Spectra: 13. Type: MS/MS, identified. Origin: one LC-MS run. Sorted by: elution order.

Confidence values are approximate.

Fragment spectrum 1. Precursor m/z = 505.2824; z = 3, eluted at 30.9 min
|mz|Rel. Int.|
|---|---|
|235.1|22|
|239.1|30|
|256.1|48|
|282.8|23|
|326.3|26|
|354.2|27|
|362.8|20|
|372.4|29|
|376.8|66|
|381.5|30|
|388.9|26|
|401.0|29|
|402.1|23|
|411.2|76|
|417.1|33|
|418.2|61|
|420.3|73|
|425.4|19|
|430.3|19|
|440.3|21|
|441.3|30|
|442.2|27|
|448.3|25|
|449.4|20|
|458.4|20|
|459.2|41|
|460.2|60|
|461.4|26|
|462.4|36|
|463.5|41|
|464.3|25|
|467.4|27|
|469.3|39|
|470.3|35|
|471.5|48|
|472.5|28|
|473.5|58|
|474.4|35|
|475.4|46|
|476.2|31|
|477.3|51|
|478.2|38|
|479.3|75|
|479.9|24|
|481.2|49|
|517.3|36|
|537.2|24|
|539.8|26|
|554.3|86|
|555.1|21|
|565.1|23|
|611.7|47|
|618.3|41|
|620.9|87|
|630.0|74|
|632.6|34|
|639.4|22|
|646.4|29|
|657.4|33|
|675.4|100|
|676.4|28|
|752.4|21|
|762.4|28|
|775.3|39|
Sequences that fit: {"VRPGSGPTSGTVSLAK": "99%"}
Matched peaks:
418.2: y4
517.3: y5 +V
618.3: y6 +T
675.4: y7 +G
762.4: y8 +S
481.2: y10++ +PT
630.0: y14++
256.1: b2 +VR
554.3: b6
326.3: b7++ +P
752.4: b8 +T
376.8: b8++
420.3: b9++ +S
537.2: b6-NH3
539.8: b12-H2O++
555.1: b6 isotope
676.4: y7 isotope

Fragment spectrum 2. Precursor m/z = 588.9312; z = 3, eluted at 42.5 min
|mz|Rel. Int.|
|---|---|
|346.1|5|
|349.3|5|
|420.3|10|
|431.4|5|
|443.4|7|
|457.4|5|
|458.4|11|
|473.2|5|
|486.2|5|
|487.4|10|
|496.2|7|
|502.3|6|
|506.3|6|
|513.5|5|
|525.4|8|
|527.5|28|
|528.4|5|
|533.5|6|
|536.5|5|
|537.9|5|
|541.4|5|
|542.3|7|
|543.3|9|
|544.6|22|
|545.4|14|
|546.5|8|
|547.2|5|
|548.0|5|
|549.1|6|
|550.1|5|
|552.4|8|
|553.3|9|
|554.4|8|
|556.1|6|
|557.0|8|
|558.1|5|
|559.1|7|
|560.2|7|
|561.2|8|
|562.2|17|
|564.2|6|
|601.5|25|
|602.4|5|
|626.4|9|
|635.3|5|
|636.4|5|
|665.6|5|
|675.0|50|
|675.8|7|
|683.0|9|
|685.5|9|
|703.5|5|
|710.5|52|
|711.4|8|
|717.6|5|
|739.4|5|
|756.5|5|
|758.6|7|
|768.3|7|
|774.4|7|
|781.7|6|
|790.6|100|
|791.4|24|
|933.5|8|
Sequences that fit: {"GQC[Carbamidomethyl]AFIDVADM[Oxidation]AHASR": "90%"}
Matched peaks:
487.4: y9++
544.6: y10++ +D
601.5: y11++ +I
675.0: y12++ +F
710.5: y13++ +A
790.6: y14++ +C[Carbamidomethyl]
527.5: y14+++
346.1: b3 +GQC[Carbamidomethyl]
564.2: b5 +AF

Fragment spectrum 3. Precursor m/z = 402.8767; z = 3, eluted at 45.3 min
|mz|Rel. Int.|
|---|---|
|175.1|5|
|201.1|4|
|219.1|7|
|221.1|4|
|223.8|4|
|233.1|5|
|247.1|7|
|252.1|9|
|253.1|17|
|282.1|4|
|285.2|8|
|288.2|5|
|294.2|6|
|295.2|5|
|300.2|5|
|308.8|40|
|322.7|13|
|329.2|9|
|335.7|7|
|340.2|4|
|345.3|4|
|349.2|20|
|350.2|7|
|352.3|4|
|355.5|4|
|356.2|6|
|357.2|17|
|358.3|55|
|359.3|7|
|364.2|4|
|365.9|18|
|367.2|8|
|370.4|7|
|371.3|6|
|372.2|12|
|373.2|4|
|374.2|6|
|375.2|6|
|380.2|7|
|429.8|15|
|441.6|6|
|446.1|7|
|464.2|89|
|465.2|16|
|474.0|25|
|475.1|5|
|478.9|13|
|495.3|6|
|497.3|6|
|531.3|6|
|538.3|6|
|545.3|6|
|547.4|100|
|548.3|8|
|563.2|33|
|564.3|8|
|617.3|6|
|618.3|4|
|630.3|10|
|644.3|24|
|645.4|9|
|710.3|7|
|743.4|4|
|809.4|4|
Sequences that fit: {"LFHVFVDSDK": "99%"}
Matched peaks:
349.2: y3 +SDK
464.2: y4 +D
563.2: y5 +V
282.1: y5++
710.3: y6 +F
809.4: y7 +V
474.0: y8++ +H
547.4: y9++ +F
497.3: b4
644.3: b5 +F
322.7: b5++
743.4: b6 +V
372.2: b6++
429.8: b7++ +D
380.2: b3-H2O
350.2: y3 isotope
465.2: y4 isotope
564.3: y5 isotope
645.4: b5 isotope

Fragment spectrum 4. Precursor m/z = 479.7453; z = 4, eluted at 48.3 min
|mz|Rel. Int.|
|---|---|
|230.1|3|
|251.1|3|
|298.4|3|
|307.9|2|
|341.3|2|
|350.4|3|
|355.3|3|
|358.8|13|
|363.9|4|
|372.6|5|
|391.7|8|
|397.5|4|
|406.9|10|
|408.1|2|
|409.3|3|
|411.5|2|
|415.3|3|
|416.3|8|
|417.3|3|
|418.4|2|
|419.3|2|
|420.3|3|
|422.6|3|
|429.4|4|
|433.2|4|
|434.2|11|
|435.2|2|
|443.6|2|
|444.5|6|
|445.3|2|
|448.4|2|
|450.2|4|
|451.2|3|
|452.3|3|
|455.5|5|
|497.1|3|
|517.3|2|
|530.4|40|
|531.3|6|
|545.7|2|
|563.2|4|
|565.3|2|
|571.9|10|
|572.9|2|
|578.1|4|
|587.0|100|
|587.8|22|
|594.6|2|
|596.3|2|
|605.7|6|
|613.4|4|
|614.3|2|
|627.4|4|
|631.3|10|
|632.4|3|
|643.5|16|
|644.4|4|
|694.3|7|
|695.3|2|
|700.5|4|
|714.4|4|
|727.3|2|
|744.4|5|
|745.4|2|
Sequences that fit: {"TKEGTNIIDLHMTWEK": "99%"}
Matched peaks:
563.2: y4
694.3: y5 +M
530.4: y8++ +DLH
587.0: y9++ +I
391.7: y9+++
643.5: y10++ +I
230.1: b2 +TK
517.3: b5 +EGT
631.3: b6 +N
744.4: b7 +I
416.3: y6++ or b4
632.4: b6 isotope
695.3: y5 isotope
745.4: b7 isotope

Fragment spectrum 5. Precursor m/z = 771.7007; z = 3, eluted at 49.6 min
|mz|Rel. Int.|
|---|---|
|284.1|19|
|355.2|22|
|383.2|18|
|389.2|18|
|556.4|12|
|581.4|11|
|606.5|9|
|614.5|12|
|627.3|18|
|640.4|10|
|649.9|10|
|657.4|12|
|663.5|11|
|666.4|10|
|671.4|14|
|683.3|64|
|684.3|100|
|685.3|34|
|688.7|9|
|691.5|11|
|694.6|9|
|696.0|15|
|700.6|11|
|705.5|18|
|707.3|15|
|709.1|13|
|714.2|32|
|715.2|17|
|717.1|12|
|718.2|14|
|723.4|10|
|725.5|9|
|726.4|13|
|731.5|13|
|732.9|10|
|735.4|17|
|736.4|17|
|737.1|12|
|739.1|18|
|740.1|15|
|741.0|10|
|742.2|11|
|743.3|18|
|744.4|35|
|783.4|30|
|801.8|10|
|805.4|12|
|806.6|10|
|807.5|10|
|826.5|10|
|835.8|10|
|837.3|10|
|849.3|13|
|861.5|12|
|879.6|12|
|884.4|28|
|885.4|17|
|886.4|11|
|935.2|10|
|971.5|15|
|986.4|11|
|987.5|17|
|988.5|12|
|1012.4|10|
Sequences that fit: {"LAKDEWNENQNSTVGASFFR": "90%"}
Matched peaks:
556.4: y4
627.3: y5 +A
684.3: y6 +G
783.4: y7 +V
884.4: y8 +T
971.5: y9 +S
743.3: b6
986.4: b8 +NE
879.6: b16++
685.3: y6 isotope
885.4: y8 isotope

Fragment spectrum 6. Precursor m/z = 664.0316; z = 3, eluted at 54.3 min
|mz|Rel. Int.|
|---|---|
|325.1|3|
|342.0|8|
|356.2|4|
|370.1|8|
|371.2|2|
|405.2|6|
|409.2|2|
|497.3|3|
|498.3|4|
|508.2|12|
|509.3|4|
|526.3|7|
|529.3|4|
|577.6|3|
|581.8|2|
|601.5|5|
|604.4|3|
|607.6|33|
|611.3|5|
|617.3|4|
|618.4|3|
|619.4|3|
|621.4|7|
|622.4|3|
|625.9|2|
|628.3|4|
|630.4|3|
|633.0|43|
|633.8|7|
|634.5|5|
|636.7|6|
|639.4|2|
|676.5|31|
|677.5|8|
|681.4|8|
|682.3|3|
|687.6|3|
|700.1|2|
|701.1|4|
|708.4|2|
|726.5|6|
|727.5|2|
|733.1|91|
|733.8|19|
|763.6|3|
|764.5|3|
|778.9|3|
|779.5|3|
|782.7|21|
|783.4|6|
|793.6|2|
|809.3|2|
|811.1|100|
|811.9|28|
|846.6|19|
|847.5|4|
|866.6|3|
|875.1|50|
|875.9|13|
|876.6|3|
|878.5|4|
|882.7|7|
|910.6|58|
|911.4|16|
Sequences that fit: {"GIAGAGVLSGVDALKPM[Oxidation]YVR": "99%"}
Matched peaks:
681.4: y5
633.0: y11++
676.5: y12++ +S
733.1: y13++ +L
782.7: y14++ +V
811.1: y15++ +G
846.6: y16++ +A
875.1: y17++ +G
910.6: y18++ +A
607.6: y18+++
370.1: b5
526.3: b7 +GV
639.4: b8 +L
726.5: b9 +S
783.4: b10 +G
508.2: b7-H2O
621.4: b8-H2O
708.4: b9-H2O
371.2: b5 isotope
509.3: b7-H2O isotope
622.4: b8-H2O isotope
682.3: y5 isotope
727.5: b9 isotope

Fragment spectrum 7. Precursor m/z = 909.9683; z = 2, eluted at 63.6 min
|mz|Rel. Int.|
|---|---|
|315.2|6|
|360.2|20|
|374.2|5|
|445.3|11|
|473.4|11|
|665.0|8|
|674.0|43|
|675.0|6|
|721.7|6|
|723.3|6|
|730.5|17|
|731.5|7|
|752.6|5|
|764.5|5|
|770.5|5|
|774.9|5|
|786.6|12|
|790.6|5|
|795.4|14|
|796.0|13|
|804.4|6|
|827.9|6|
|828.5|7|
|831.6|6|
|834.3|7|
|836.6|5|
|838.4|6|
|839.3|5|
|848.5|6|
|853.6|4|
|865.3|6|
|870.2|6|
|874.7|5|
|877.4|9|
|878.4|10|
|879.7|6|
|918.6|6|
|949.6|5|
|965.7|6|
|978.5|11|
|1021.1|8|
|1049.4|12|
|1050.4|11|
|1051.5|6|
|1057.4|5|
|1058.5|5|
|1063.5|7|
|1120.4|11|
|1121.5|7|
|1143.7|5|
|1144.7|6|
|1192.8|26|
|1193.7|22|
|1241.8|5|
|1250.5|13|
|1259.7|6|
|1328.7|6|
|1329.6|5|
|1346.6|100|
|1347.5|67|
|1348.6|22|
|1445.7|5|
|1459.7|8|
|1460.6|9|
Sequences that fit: {"FVILPEAMNTDDVLNK": "99%"}
Matched peaks:
374.2: y3 +LNK
804.4: y7
1049.4: y9 +MN
1120.4: y10 +A
1346.6: y12 +PE
674.0: y12++
1459.7: y13 +L
730.5: y13++
836.6: y15++ +VI
360.2: b3 +FVI
770.5: b7
1445.7: b13
445.3: a4
473.4: b4 or y4
1121.5: y10 isotope
1347.5: y12 isotope
1460.6: y13 isotope

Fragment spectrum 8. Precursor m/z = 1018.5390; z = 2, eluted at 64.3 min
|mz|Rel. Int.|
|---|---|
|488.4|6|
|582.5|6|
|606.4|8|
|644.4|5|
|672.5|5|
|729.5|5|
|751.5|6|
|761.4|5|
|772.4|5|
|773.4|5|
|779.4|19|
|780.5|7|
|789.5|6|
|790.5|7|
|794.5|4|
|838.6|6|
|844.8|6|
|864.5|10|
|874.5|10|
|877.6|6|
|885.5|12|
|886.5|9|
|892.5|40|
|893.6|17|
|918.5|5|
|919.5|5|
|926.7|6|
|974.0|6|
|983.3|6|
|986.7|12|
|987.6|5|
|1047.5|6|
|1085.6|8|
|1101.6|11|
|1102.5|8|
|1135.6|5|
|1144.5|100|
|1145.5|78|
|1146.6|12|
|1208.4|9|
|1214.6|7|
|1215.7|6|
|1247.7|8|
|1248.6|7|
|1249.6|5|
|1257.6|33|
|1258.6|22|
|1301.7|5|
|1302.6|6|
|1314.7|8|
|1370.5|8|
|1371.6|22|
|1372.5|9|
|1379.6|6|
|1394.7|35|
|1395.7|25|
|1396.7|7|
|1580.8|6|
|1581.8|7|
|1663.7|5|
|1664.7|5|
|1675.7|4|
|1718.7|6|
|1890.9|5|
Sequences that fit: {"ALVTASVHLPEEWDDILK": "99%"}
Matched peaks:
488.4: y4
789.5: y6 +WD
918.5: y7 +E
1047.5: y8 +E
1144.5: y9 +P
1257.6: y10 +L
1394.7: y11 +H
1580.8: y13 +SV
926.7: y16++ +VTA
779.4: b8
892.5: b9 +L
1247.7: b12 +PEE
1663.7: b15 +WDD
772.4: y6-NH3
761.4: b8-H2O
874.5: b9-H2O
751.5: a8
864.5: a9
780.5: b8 isotope
893.6: b9 isotope
1145.5: y9 isotope
1248.6: b12 isotope
1258.6: y10 isotope
1395.7: y11 isotope
1581.8: y13 isotope
1664.7: b15 isotope

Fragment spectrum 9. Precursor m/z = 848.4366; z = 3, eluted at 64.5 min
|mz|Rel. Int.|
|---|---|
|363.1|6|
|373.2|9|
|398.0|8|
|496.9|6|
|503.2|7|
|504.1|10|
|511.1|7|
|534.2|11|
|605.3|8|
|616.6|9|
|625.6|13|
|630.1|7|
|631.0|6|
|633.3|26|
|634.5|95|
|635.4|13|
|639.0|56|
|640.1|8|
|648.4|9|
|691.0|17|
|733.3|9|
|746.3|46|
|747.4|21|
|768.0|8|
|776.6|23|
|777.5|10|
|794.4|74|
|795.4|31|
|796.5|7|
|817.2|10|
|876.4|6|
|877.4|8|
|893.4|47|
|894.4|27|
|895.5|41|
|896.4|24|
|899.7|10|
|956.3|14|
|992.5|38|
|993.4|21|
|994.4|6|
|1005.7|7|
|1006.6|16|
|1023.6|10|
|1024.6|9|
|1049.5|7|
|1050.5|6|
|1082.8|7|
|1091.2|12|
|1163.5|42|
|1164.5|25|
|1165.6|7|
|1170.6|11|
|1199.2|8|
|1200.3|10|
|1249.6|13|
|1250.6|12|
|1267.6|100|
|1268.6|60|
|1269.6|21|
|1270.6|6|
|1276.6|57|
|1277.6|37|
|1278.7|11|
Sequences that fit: {"[Gln->pyro-Glu]-QNHGNVLFVGNLPFQTPWQHVK": "99%"}
Matched peaks:
794.4: y6
895.5: y7 +T
1023.6: y8 +Q
1170.6: y9 +F
1267.6: y10 +P
634.5: y10++
691.0: y11++ +L
776.6: y13++ +GN
899.7: y15++ +FV
956.3: y16++ +L
1005.7: y17++ +V
1091.2: y19++ +GN
363.1: b3 +[Gln->pyro-Glu]-QNH
534.2: b5 +GN
633.3: b6 +V
746.3: b7 +L
893.4: b8 +F
992.5: b9 +V
496.9: b9++
1049.5: b10 +G
1163.5: b11 +N
1276.6: b12 +L
639.0: b12++
1199.2: b21++
877.4: y7-H2O
1006.6: y8-NH3
1249.6: y10-H2O
876.4: b8-NH3
605.3: a6
747.4: b7 isotope
795.4: y6 isotope
894.4: b8 isotope
896.4: y7 isotope
993.4: b9 isotope
1050.5: b10 isotope
1164.5: b11 isotope
1268.6: y10 isotope
1277.6: b12 isotope

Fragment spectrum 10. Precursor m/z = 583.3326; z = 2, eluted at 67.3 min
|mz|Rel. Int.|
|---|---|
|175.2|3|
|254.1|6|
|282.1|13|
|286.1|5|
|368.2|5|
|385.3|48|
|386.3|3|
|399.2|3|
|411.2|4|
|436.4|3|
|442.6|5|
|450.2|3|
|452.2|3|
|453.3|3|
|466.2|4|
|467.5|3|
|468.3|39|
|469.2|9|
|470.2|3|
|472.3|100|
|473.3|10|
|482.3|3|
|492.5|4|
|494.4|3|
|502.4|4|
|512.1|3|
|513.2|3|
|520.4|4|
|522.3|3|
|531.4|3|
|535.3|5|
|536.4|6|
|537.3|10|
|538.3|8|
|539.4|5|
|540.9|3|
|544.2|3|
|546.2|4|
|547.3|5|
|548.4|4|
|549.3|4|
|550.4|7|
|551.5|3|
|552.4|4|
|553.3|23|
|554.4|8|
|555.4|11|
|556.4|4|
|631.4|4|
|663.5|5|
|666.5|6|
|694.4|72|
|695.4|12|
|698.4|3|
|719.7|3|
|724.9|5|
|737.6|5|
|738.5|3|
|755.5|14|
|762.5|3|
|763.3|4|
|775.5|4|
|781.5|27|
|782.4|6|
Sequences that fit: {"[Gln->pyro-Glu]-QAVEGILSPLR": "99%"}
Matched peaks:
175.2: y1 +R
385.3: y3 +PL
472.3: y4 +S
698.4: y6 +IL
755.5: y7 +G
282.1: b3 +[Gln->pyro-Glu]-QAV
411.2: b4 +E
468.3: b5 +G
694.4: b7 +IL
781.5: b8 +S
368.2: y3-NH3
450.2: b5-H2O
254.1: a3
553.3: a6
386.3: y3 isotope
469.2: b5 isotope
473.3: y4 isotope
695.4: b7 isotope
782.4: b8 isotope

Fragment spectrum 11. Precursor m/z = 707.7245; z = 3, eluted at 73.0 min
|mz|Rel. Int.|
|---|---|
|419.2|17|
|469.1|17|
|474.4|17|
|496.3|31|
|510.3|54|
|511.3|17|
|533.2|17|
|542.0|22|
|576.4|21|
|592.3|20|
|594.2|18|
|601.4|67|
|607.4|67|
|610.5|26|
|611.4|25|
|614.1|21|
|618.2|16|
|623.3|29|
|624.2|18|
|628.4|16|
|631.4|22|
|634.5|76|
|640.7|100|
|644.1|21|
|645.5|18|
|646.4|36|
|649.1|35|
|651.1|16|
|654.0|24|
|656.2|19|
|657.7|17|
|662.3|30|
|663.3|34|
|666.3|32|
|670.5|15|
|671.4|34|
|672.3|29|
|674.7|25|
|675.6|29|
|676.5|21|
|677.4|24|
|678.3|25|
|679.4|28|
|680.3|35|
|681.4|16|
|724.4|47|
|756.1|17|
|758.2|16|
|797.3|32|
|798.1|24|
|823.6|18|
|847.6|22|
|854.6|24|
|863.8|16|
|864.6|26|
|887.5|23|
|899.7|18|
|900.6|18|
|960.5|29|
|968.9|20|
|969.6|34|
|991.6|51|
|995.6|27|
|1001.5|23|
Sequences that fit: {"ALPISESPVLLNYTLSTFR": "99%"}
Matched peaks:
510.3: y4
623.3: y5 +L
724.4: y6 +T
887.5: y7 +Y
1001.5: y8 +N
756.1: y13++
968.9: y17++
900.6: b17++
680.3: b7-H2O
511.3: y4 isotope
681.4: b7-H2O isotope

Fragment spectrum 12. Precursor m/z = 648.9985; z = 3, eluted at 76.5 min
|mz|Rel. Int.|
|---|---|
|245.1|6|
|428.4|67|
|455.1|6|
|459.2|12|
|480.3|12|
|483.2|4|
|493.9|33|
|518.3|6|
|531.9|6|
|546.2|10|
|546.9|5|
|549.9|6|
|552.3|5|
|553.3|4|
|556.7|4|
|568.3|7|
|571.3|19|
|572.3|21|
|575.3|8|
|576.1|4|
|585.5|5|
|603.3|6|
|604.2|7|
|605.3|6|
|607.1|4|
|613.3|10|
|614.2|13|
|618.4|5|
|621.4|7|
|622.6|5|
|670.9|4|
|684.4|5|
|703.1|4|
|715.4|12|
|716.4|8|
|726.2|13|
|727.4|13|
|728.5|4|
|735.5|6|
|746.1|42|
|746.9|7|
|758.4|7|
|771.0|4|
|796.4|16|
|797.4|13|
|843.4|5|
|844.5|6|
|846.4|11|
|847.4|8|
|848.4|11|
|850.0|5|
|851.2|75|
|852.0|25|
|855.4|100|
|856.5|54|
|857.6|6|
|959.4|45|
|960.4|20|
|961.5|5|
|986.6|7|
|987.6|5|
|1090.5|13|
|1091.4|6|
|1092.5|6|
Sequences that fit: {"DEPLPMLYMPDALGGVVK": "99%"}
Matched peaks:
459.2: y5
572.3: y6 +L
758.4: y8 +DA
855.4: y9 +P
428.4: y9++
986.6: y10 +M
493.9: y10++
575.3: y11++ +Y
746.1: y14++ +PML
851.2: y16++ +PL
245.1: b2 +DE
455.1: b4 +PL
552.3: b5 +P
796.4: b7 +ML
959.4: b8 +Y
480.3: b8++
1090.5: b9 +M
546.2: b9++
856.5: y9 isotope
960.4: b8 isotope
987.6: y10 isotope
1091.4: b9 isotope

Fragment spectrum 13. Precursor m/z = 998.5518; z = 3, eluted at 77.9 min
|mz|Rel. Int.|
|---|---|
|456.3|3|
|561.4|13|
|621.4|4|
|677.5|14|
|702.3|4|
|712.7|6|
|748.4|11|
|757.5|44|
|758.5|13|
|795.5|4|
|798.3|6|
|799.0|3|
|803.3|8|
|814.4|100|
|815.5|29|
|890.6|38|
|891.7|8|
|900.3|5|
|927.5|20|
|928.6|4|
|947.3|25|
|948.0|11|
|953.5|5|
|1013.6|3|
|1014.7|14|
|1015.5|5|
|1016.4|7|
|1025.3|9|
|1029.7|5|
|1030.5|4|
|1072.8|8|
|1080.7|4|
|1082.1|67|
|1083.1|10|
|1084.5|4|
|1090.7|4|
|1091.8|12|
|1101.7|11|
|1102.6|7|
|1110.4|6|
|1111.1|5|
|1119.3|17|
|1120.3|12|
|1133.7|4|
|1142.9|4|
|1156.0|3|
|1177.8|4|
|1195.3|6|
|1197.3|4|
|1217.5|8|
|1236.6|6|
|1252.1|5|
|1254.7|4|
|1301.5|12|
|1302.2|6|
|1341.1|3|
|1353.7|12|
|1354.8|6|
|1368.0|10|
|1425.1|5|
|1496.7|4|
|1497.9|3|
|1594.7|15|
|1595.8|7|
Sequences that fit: {"ILSGSEDTPQLLVAAVQGLSSLGPVSVLDK": "90%"}
Matched peaks:
561.4: y5
757.5: y7 +PV
814.4: y8 +G
927.5: y9 +L
1014.7: y10 +S
1101.7: y11 +S
702.3: b7
803.3: b8 +T
900.3: b9 +P
1353.7: b13
677.5: b13++
748.4: b15++ +AA
1594.7: b16 +V
890.6: b18++ +QG
947.3: b19++ +L
1090.7: b22++ +SSL
1119.3: b23++ +G
456.3: y4-H2O
1084.5: y11-NH3
1236.6: b12-H2O
1025.3: b21-H2O++
1082.1: b22-H2O++
758.5: y7 isotope
815.5: y8 isotope
928.6: y9 isotope
1015.5: y10 isotope
1102.6: y11 isotope
1354.8: b13 isotope
1595.8: b16 isotope

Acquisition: Sample organism: Trypanosoma cruzi Dm28c. Proteolysis: trypsin. Measured on LTQ Orbitrap XL ETD. MS2 resolution: low (0.5 m/z tolerance).